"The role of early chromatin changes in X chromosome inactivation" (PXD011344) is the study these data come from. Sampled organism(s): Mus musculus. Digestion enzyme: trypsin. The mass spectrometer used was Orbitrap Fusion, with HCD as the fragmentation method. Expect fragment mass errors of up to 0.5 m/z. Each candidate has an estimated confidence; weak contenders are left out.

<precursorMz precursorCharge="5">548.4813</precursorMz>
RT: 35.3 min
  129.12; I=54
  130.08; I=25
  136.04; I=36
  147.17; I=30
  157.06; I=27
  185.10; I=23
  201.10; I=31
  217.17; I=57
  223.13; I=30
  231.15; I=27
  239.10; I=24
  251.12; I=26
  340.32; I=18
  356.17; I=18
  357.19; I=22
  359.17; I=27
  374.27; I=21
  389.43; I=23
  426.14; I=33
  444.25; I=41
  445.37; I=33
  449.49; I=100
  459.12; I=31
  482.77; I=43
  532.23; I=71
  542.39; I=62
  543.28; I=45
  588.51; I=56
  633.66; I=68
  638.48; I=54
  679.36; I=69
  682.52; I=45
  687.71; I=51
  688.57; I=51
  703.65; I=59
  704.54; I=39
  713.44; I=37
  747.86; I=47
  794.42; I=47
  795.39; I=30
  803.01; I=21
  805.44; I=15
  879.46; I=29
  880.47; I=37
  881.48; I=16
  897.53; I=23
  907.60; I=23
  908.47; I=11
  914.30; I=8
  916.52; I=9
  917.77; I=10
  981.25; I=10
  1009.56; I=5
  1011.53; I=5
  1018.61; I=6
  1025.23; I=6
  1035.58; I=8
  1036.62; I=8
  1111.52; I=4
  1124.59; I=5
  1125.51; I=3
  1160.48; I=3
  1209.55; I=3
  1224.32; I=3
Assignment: HLDGIEHTKEDVVTEQIDFSAARK
Certainty: 99%
Modified residues: none | Chemical formula: C118H188N34O41 | Calculated monoisotopic mass: 2737.3671 Da | Error: +1.1 ppm | Cleavages seen: 11 of 23 | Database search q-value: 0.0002 | Source protein: PALM2-AKAP2 fusion protein (Pakap, O54931) | Protein positions: 522-545 | Precursor neutral mass: 2737.370 Da | Stretches of unproven order: H1-L2, D3-E10, V13-E15, S20-A21, A22-R23
Peak labels: 532.23 y5 | 679.36 y6 | 129.12 y1-H2O | 638.48 b11++ | 687.71 b12++ or b18+++ | 794.42 y7 | 459.12 b12+++ | 795.39 y7 13C | 147.17 y1 | 223.13 a2 or y4++ | 251.12 b2 | 907.60 y8 or b16-H2O++ | 357.19 y3-NH3 | 374.27 y3 | 340.32 y6++ | 356.17 y3-H2O | 916.52 b16++ | 1035.58 y9 | 1018.61 y9-NH3 | 1160.48 b10 | 1209.55 b22-H2O++